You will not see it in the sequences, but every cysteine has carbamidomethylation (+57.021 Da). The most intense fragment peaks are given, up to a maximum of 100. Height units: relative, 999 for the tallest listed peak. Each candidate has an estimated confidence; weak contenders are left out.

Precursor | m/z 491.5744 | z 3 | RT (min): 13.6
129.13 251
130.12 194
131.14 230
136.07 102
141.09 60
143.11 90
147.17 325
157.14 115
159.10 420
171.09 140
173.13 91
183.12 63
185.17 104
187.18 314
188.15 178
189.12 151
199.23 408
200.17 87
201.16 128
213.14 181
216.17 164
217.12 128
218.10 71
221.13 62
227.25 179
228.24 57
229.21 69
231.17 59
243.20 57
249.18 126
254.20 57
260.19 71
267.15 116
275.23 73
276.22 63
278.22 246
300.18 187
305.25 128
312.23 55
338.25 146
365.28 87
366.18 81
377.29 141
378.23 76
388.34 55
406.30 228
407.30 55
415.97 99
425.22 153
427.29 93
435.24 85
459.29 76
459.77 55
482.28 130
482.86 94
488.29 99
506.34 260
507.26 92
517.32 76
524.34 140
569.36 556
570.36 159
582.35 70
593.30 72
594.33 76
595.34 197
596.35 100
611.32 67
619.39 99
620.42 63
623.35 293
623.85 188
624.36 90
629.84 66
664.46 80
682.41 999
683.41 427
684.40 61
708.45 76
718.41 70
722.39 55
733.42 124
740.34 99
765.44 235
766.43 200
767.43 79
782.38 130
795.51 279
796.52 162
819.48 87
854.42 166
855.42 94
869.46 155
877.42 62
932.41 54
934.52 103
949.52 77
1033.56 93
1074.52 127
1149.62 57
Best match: SAEHVSENLEVMK
Reliability: 0.99
Lower-ranked matches: none
Modified residues: none
Molecular formula: C61H101N17O23S
Theoretical neutral mass: 1471.6977 Da
Explained intensity: 23%
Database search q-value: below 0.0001
From protein: Aldo/keto reductase (Nmar_0937, A9A2C2)
Residues: 336-348
Species: Nitrosopumilus maritimus
Precursor neutral mass: 1471.701 Da
Stretches of unproven order: S1-A2, E3-H4
Assignments: 147.17 y1+; 278.22 y2+; 377.29 y3+; 506.34 y4+; 619.39 y5+; 733.42 y6+; 159.10 b2+; 425.22 b4+; 213.14 b4++; 524.34 b5+; 611.32 b6+; 740.34 b7+; 854.42 b8+; 129.13 y1-H2O+; 488.29 y4-H2O+; 141.09 b2-H2O+; 722.39 b7-H2O+; 131.14 a2+; 507.26 y4+ 13C; 855.42 b8+ 13C

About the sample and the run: The sample was sourced from Nitrosopumilus maritimus SCM1. Sample details: strain: SCM1; material: whole cells; medium: trace metal clean medium with 1 mM ammonia. Digestion was done with trypsin. Instrument = Orbitrap Fusion. Expect fragment mass errors of up to 0.5 m/z.